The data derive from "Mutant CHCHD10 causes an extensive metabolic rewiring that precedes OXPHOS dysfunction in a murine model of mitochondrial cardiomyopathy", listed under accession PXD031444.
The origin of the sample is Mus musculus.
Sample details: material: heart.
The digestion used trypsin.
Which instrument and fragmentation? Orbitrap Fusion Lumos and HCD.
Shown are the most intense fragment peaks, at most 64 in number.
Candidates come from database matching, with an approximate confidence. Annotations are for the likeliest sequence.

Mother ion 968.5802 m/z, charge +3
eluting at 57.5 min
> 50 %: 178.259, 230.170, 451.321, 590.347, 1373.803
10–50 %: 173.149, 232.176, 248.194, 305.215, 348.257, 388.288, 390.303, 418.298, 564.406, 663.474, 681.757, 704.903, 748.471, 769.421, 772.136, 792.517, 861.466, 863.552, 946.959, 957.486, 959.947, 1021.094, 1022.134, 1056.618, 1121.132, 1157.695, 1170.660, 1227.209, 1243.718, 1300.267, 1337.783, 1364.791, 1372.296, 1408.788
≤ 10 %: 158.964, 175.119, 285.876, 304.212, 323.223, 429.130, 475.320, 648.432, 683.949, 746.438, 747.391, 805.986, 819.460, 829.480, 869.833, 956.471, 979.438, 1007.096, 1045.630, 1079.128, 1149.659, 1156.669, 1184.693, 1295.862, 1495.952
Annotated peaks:
451.321: y1
564.406: y2
663.474: y3
792.517: y4
863.552: y5
1295.862: y6
648.432: y6^2
683.949: y7^2
748.471: y8^2
805.986: y9^2
1022.134: y10^2
1157.695: y13^2
772.136: y13^3
1243.718: y15^2
829.480: y15^3
418.298: b1
475.320: b2
590.347: b3
746.438: b5
861.466: b6
1408.788: b8
704.903: b8^2
769.421: b9^2
1021.094: b11^2
1056.618: b12^2
1121.132: b13^2
1170.660: b14^2
1227.209: b15^2
390.303: a1
305.215: tag ion
Top candidate: [TMTpro]-LGDGVDK[TMTpro]DEAK[TMTpro]AEVLK[TMTpro] [0.99]
Share of listed intensity explained: 56%
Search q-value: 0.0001
Protein match: Cytochrome c oxidase assembly factor 7 (Coa7, Q921H9)
Taxon: Mus musculus
Order not shown by the fragments: G4-V5